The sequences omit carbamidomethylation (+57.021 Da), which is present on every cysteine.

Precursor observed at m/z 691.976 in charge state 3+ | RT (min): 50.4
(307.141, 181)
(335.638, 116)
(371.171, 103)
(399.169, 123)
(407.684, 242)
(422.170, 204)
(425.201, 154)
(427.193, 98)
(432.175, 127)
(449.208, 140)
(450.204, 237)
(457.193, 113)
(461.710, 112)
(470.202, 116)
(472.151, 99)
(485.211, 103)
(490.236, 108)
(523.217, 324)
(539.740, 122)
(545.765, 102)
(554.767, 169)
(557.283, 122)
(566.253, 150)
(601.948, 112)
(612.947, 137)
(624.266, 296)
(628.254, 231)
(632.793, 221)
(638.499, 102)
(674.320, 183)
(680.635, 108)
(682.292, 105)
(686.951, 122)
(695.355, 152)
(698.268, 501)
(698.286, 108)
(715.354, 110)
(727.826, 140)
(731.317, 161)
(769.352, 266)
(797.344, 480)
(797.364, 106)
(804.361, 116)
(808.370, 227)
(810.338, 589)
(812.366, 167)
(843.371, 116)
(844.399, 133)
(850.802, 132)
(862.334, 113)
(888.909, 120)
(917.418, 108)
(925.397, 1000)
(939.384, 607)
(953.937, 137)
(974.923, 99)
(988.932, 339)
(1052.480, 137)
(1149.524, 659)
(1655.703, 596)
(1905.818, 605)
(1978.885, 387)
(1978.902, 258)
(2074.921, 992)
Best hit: PAMCTHVQPIEWTTDCK
Confidence: 99%
Alternatives: none
Chemical formula: C88H136N24O28S3
Matched peaks: 925.397 is b8; 1149.524 is y9; 939.384 is y7; 1905.818 is y15; 810.338 is y6; 698.268 is b6; 797.344 is b7; 988.932 is y16^2; 523.217 is y4; 624.266 is y5; 632.793 is b11^2; 422.170 is y3; 307.141 is y2; 566.253 is y9-H2O^2; 1052.480 is y8; 399.169 is b7^2; 470.202 is y7^2

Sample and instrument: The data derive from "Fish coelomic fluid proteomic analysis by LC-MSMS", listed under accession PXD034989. The proteins underwent trypsin digestion. The peptides were measured on timsTOF Pro.